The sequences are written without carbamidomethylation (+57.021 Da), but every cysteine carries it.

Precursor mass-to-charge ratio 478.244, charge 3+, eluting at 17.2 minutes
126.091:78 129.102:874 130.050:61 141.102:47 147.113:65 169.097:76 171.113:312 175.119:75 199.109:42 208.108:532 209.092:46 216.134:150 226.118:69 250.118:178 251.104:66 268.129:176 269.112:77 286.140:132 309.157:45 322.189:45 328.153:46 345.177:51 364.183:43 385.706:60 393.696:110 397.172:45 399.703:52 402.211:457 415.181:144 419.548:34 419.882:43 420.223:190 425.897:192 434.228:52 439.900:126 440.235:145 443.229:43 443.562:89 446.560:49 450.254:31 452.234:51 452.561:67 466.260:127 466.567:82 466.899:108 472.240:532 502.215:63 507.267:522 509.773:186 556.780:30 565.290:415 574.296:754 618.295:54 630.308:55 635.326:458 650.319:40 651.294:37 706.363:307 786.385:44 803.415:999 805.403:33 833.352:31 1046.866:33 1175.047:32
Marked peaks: 175.119 y1 | 322.189 y2 | 507.267 y4 | 635.326 y5 | 706.363 y6 | 803.415 y7 | 402.211 y7++ | 466.260 y8++ | 509.773 y9++ | 574.296 y10++ | 425.897 y11+++ | 286.140 b2 | 415.181 b3 | 502.215 b4 | 630.308 b5 | 364.183 b6++ | 399.703 b7++ | 618.295 y5-NH3 | 786.385 y7-NH3 | 393.696 y7-NH3++ | 565.290 y10-H2O++ | 268.129 b2-H2O | 269.112 b2-NH3 | 397.172 b3-H2O | 130.050 a1 | 472.240 prec-H2O+++ | 141.102 internal-PA-CO | 169.097 internal-PA | 216.134 internal-SK | 345.177 internal-KES
Match: (+42.01)-DKESKPAQGQFR
Conf.: firm
Chemical formula: C61H97N19O21 | Theoretical neutral mass: 1431.7106 Da | Observed mass: 1431.710 Da | Residues the ladder does not order: G9-Q10

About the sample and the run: Biological source: Homo sapiens. Digest: trypsin. The data were collected using HCD fragmentation.